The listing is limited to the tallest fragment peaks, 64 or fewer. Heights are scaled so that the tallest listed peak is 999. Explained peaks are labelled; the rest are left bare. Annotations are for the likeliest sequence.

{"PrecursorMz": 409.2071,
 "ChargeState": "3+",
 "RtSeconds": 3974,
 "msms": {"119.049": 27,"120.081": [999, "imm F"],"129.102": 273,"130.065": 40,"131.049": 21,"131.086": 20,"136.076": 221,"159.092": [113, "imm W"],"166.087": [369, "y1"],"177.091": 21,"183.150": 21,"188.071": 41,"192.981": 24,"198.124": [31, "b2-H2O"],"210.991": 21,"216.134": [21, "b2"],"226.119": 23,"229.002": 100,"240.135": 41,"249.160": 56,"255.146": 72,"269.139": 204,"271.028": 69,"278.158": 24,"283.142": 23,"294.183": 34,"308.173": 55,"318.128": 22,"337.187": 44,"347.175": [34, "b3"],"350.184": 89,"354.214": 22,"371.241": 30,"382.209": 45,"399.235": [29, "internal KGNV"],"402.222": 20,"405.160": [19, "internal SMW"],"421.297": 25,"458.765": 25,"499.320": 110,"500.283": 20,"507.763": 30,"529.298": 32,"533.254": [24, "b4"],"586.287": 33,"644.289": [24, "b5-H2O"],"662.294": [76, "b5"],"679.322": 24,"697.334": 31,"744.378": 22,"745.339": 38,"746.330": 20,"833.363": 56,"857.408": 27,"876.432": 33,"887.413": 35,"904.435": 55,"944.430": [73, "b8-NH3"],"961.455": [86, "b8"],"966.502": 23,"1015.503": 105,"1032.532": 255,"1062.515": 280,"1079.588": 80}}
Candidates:
- KSMWEKGNVF, probability 0.99
Elemental formula: C56H84N14O15S; Mass error: +2.7 ppm; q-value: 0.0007; Source protein: Caldesmon (CALD1, Q05682); Residues: 713-722; Precursor neutral mass: 1224.599 Da; Stretches of unproven order: K1-S2, K6-N8

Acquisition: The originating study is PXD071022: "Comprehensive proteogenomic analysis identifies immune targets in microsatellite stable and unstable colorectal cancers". Organism(s): Homo sapiens. Recorded for this sample: material: primary tumor tissue (colon); clinical group: colorectal adenocarcinoma; extract: HLA class I peptides (W6/32 immunoprecipitation). No protease was added before measurement. Instrument for these spectra: Orbitrap Ascend.